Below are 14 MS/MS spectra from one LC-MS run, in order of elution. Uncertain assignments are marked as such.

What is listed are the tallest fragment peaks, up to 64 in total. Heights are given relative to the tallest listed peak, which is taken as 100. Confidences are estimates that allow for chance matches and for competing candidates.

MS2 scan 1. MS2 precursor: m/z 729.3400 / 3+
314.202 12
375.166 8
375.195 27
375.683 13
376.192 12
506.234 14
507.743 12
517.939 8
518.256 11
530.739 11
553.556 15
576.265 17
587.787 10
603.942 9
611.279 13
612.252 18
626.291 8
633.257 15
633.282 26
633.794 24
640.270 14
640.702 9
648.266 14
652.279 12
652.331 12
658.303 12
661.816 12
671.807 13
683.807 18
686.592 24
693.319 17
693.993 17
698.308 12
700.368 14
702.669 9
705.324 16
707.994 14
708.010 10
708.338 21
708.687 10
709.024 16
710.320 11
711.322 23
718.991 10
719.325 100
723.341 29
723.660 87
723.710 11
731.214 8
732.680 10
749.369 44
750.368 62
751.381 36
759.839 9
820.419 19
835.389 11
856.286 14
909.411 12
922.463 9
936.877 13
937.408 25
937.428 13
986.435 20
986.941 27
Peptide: LTVASHEEM(+15.99)HNTAPPGQ(+0.98)GHR (35%)
Matched peaks:
314.20	b3
375.20	y7^2
518.26	y10^2
576.27	b10^2
633.28	b11^2
683.81	b12^2
708.01	prec-CH4SO^3
710.32	b13-H2O^2
719.33	b13^2
723.34	prec-H2O^3
723.66	prec-NH3^3
749.37	y7
820.42	y8
909.41	b17^2
986.44	y18^2
986.94	y18^2 13C

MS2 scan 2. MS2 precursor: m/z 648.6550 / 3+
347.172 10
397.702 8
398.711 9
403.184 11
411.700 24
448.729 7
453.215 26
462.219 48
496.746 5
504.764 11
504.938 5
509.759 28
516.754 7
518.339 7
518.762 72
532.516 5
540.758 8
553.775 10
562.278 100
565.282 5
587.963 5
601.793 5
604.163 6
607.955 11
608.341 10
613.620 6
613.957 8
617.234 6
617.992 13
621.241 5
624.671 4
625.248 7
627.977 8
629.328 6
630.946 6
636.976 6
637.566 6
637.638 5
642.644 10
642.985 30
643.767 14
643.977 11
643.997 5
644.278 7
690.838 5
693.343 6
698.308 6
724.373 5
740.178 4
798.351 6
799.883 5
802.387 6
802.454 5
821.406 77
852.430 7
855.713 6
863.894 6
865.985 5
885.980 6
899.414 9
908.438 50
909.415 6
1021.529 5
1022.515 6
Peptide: GHRDVQQ(+0.98)TLSPGDELYK (85%)
Calculated monoisotopic mass: 1942.9385 Da; Backbone bonds with an ion: 7 of 16; Species: Bos taurus
Matched peaks:
347.17	b6^2
403.18	b7-NH3^2
411.70	b7^2
453.22	b8-H2O^2
462.22	b8^2
509.76	b9-H2O^2
518.76	b9^2
553.78	b10-NH3^2
562.28	b10^2
565.28	b5
601.79	b11-H2O^2
642.64	prec-H2O^3
642.99	prec-NH3^3
693.34	b6
821.41	y7
899.41	b16^2
908.44	y8
1021.53	y9

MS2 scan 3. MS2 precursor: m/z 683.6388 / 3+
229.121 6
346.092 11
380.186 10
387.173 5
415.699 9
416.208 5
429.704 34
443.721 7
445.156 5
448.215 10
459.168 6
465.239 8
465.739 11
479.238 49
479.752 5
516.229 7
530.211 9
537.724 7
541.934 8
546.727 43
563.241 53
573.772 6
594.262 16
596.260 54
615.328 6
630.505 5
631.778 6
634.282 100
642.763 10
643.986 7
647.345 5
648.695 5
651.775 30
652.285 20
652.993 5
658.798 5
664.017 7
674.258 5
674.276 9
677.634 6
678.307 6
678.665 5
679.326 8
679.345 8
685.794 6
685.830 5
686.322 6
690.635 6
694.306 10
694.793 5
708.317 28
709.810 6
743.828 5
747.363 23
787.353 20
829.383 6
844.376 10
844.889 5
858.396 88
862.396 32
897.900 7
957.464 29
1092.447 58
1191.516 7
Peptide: GDRSEELAVN(+0.98)DDLADSDAR (95%)
Calculated monoisotopic mass: 2047.8930 Da; Backbone bonds with an ion: 9 of 18
Matched peaks:
429.70	b8^2
445.16	VN(+0.98)DD internal
448.22	y4
479.24	b9^2
537.72	y10-H2O^2
546.73	y10^2
563.24	y5
594.26	b11^2
596.26	y11^2
631.78	y12^2
634.28	y6
642.76	b12-H2O^2
651.78	b12^2
674.28	b6
677.63	prec-H2O^3
708.32	b13^2
743.83	b14^2
747.36	y7
787.35	b7
844.38	y8-H2O
858.40	b8
862.40	y8
957.46	b9
1092.45	y10
1191.52	y11

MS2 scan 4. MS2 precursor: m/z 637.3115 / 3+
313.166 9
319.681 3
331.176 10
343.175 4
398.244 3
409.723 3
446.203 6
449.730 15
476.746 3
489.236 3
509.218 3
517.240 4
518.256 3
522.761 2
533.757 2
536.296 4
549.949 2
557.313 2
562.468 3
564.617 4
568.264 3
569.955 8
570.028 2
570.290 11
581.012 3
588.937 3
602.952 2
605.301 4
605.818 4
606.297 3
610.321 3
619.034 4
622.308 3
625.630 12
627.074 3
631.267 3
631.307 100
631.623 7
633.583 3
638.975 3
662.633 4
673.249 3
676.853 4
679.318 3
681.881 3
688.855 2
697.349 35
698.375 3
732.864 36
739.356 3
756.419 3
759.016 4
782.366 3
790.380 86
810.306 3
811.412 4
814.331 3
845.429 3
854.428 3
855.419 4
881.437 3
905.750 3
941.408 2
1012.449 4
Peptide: W(+15.99)KDAPSPVDAAFRYDR (40%)
Matched peaks:
313.17	b2-H2O
331.18	b2
446.20	b3
449.73	y7^2
517.24	b4
569.96	y15^3
570.29	y15^3 13C
605.30	y10^2
631.31	prec-H2O^3
697.35	y12^2
732.86	y13^2
739.36	y5-NH3
790.38	y14^2
854.43	y15^2

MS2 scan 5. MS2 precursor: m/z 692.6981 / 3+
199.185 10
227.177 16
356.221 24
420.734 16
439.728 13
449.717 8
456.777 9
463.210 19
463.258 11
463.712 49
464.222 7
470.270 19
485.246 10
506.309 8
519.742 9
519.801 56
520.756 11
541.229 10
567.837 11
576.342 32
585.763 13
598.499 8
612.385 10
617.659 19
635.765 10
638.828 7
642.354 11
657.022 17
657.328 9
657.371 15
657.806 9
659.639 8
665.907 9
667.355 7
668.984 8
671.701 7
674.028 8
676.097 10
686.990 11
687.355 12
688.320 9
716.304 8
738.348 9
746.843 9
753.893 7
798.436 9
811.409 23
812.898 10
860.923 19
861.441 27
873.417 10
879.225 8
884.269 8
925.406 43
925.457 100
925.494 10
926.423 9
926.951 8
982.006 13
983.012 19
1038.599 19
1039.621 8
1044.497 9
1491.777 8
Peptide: LLEVDNRVVLPM(+31.99)EM(+15.99)TIR (85%)
Calculated monoisotopic mass: 2075.0755 Da; Backbone bonds with an ion: 9 of 16
Matched peaks:
227.18	b2
356.22	b3
420.73	b7^2
463.21	y7^2
470.27	b8^2
485.25	VDNR internal
519.74	y8^2
519.80	b9^2
567.84	b10-NH3^2
576.34	b10^2
753.89	y12^2
811.41	y13^2
925.41	y7
925.46	y15^2
982.01	y16^2
1038.60	b9

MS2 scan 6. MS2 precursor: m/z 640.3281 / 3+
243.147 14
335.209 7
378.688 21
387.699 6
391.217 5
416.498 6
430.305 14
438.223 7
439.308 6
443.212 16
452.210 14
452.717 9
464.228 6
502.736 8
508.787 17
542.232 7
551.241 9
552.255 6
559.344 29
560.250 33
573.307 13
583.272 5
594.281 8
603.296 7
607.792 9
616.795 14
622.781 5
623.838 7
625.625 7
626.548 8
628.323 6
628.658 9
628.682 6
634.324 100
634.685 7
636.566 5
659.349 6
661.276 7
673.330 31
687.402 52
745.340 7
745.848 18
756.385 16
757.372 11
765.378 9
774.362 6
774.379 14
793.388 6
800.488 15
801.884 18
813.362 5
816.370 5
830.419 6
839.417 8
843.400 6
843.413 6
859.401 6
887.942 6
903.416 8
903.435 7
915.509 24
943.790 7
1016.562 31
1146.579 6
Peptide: (+57.02)-GKFPDATETDLQELVAK (50%); GK(+57.02)FPDATETDLQELVAK (15%)
Localization is not certain.
Matched peaks (best match):
243.15	b2
378.69	b7-H2O^2
387.70	b7^2
430.31	y4
443.21	b8-H2O^2
452.21	b8^2
502.74	b9^2
508.79	y9^2
551.24	b10-H2O^2
559.34	y5
560.25	b10^2
573.31	y10^2
607.79	b11-H2O^2
616.80	b11^2
623.84	y11^2
634.32	prec-H2O^3
659.35	y12^2
673.33	b6
687.40	y6
745.34	b13^2
756.39	y14-H2O^2
765.38	y14^2
774.38	b7
793.39	b14-NH3^2
800.49	y7
801.88	b14^2
830.42	y15-NH3^2
903.42	b8
915.51	y8
1016.56	y9

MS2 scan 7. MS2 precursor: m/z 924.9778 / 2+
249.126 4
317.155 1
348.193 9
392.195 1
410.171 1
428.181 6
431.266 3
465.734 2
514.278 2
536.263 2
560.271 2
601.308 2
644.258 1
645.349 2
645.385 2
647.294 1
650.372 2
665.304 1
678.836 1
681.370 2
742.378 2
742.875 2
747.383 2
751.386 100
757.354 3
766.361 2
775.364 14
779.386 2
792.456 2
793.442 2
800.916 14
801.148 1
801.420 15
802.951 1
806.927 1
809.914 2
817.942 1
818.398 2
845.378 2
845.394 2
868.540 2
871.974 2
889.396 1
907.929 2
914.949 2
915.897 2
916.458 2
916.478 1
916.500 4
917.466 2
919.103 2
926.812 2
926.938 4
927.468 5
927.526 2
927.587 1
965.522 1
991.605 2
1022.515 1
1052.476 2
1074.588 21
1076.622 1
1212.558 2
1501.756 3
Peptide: TFVPS(+27.99)SQPGQFTLGNIK (85%)
Calculated monoisotopic mass: 1847.9418 Da; Backbone bonds with an ion: 8 of 16; Species: Bos taurus
Matched peaks:
249.13	b2
348.19	b3
431.27	y4
560.27	b5
645.35	y12^2
645.39	y6
647.29	b6
742.38	y14-H2O^2
742.88	y14-NH3^2
751.39	y14^2
757.35	b7-H2O
775.36	b7
792.46	y7
800.92	y15^2
801.42	y15^2 13C
916.46	prec-NH3^2
1074.59	y10
1501.76	y14

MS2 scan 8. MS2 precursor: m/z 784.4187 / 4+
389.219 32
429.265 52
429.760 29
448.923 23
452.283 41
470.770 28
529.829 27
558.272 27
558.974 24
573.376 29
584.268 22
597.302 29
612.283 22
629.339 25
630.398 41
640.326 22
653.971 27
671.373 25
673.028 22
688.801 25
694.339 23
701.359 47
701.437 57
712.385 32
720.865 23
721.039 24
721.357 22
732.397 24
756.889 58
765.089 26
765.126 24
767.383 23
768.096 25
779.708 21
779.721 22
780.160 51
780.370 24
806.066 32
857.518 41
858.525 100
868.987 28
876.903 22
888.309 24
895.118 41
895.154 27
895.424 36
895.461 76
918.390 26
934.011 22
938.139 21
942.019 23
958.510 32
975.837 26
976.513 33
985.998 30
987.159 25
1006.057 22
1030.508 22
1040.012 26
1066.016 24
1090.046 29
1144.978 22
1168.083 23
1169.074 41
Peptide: IPLQPNFQADQFQGKW(+15.99)YTVGVAGNAIKK (35%)
Matched peaks:
429.27	y9^2
452.28	b4
558.27	PNFQA internal
573.38	y5
630.40	y6
701.44	y7
780.16	prec-NH3^4
857.52	y9
895.12	y24^3
942.02	y17^2
1006.06	y18^2
1030.51	b17-H2O^2
1090.05	b18^2
1168.08	b20^2

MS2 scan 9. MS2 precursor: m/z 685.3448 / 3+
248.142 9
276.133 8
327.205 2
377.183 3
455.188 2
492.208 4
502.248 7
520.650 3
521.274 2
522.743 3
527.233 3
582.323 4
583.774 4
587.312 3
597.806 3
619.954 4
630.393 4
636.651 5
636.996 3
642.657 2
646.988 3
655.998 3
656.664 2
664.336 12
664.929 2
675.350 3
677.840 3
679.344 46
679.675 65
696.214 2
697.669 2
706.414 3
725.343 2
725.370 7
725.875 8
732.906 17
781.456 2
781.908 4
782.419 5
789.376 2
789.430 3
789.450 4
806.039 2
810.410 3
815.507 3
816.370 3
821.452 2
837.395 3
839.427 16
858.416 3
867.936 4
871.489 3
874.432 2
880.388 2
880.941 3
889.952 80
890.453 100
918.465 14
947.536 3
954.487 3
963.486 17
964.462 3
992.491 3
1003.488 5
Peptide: (+57.02)-AFTDLTRPYSLFSYSTK (40%)
Matched peaks:
248.14	a2
276.13	b2
377.18	b3
492.21	b4
642.66	y16^3
679.34	prec-H2O^3
679.68	prec-NH3^3
725.37	y12^2
725.88	y12^2 13C
781.91	y13^2
839.43	y14^2
880.94	y15-H2O^2
889.95	y15^2
890.45	y15^2 13C
954.49	y16-H2O^2
963.49	y16^2

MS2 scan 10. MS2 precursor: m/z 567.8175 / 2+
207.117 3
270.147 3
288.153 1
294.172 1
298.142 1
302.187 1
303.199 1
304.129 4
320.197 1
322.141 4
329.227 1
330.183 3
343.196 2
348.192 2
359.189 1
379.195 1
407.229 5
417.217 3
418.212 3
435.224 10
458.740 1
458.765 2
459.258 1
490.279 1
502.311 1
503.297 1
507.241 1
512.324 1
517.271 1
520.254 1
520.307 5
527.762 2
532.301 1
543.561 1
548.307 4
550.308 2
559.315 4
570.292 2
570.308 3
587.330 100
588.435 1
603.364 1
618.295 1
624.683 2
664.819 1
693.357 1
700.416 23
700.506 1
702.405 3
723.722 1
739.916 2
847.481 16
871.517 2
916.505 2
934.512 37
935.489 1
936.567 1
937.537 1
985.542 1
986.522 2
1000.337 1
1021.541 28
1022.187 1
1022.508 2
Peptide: ISSFLPW(+15.99)IR (70%)
Matched peaks:
270.15	b3-H2O
288.15	b3
294.17	y4^2
304.13	SSF-H2O internal
322.14	SSF internal
330.18	SFL-H2O internal
348.19	SFL internal
407.23	a4
417.22	b4-H2O
435.22	b4
490.28	y3
548.31	b5
570.31	y4-NH3
587.33	y4
700.42	y5
847.48	y6
916.51	y7-H2O
934.51	y7
1021.54	y8

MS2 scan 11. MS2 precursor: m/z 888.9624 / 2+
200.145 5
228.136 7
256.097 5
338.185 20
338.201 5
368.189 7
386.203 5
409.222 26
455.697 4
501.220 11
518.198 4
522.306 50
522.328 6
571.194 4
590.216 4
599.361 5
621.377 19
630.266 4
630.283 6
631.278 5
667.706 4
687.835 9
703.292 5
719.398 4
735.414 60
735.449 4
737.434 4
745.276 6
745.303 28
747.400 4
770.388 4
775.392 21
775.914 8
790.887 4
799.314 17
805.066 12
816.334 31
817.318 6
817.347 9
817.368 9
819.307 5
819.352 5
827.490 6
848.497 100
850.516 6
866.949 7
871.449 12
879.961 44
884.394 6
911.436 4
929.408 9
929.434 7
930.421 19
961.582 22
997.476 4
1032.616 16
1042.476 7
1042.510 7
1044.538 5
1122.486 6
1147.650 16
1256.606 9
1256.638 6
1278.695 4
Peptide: (+57.02)-GLGTDEDAIINVLAYR (70%)
Matched peaks:
228.14	b2
338.19	y2
368.19	b4-H2O
386.20	b4
409.22	y3
522.31	y4
621.38	y5
630.27	b6
687.84	y12-NH3^2
735.41	y6
745.30	b7
775.39	y14^2
816.33	b8
848.50	y7
879.96	prec-H2O^2
929.43	b9
961.58	y8
1032.62	y9
1042.51	b10
1147.65	y10

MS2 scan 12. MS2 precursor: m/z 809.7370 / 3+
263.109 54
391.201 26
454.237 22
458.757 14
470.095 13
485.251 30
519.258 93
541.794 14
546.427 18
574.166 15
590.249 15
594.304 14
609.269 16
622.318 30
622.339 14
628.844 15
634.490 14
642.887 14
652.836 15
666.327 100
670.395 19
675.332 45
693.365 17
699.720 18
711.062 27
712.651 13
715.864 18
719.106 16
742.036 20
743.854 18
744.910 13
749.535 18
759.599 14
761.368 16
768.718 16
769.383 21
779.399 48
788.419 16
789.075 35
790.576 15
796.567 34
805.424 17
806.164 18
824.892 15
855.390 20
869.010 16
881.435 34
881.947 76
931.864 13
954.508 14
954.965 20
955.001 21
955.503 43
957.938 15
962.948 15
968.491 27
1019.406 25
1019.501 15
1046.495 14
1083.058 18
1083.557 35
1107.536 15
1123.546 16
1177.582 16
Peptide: GFPIKEDFLEQSEQLFGAKPM(+15.99) (80%)
Matched peaks:
263.11	y2
391.20	y3
454.24	y8^2
519.26	y5
652.84	b11^2
666.33	y6
769.38	b7-H2O
779.40	y7
824.89	b14^2
881.44	b15^2
954.97	b16^2
1019.50	y9-NH3
1083.06	b19^2
1083.56	b19^2 13C
1123.55	y10

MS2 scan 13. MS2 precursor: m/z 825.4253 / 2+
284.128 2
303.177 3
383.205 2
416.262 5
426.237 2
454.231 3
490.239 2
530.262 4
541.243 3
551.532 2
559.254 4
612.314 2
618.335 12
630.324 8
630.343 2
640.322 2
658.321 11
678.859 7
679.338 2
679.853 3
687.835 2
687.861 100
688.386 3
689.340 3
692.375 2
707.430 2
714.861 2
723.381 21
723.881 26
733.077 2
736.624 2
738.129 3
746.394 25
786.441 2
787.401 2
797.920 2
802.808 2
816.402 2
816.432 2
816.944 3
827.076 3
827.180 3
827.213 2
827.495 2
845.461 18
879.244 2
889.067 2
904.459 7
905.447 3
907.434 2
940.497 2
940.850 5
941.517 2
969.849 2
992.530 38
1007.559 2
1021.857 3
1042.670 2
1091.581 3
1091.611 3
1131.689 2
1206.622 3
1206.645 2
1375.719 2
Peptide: GFAPADVFVQW(+15.99)LQR (90%)
Calculated monoisotopic mass: 1648.8362 Da; Backbone bonds with an ion: 10 of 13
Matched peaks:
303.18	y2
416.26	y3
530.26	PADVF internal
541.24	b6-H2O
559.25	b6
618.34	y4
630.32	y10-H2O^2
658.32	b7
678.86	y11-H2O^2
687.86	y11^2
714.86	y12-NH3^2
723.38	y12^2
723.88	y12^2 13C
746.39	y5
845.46	y6
904.46	b9
992.53	y7
1206.62	y9

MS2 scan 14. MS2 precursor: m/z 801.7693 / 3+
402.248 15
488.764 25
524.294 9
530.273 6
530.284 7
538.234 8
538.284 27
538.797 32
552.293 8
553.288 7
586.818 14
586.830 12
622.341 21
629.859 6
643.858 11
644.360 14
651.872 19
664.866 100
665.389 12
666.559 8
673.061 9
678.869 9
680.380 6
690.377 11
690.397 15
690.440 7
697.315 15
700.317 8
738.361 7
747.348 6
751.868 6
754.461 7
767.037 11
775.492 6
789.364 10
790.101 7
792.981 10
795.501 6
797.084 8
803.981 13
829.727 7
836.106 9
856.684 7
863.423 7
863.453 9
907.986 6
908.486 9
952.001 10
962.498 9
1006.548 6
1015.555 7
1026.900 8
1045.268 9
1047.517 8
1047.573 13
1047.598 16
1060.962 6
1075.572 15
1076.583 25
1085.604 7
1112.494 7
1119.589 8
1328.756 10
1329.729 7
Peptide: VPTAHLEDVLPLAEDITTILSK(+27.99) (30%)
Matched peaks:
402.25	y7^2
538.28	b10^2
586.82	b11^2
664.87	y12^2
678.87	b13^2
690.40	y6
863.42	b8
907.99	b17^2
908.49	b17^2 13C
962.50	b9
1047.57	y9
1075.57	b10
1328.76	y12

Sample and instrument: Organism of origin: Bos taurus. The sample: material: feces; setting: rewilded free-ranging herd, forest and coastal foraging; extract: microbial cell protein, in-gel tryptic digest. Digestion enzyme: trypsin. Which instrument? timsTOF Pro.